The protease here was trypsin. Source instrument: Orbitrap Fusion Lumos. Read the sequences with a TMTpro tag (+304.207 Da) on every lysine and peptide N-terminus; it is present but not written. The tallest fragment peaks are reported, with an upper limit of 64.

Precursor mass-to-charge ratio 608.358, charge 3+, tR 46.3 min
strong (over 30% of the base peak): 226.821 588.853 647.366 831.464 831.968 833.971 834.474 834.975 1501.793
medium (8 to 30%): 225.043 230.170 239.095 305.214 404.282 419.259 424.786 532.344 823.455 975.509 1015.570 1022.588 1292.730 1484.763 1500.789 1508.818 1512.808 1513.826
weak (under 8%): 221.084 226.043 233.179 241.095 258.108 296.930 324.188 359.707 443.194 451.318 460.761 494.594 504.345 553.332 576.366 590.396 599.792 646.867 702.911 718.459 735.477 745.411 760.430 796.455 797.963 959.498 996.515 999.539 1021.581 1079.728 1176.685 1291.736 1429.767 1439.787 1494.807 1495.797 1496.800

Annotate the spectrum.
ion	m/z
y3	735.477
y4 2+	424.786
y6 2+	553.332
y7	1176.685
y7 2+	588.853
y8	1291.736
y9 2+	702.911
b1	419.259
b2	532.344
b3	647.366
b6	975.509
y2-NH3	590.396
y3-NH3	718.459
a2	504.345
cleaved tag	305.214
y8 isotope	1292.730

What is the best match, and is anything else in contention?
  NIDAQEIQKR [very high, 99%]

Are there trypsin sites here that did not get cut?
missed=1; after K9.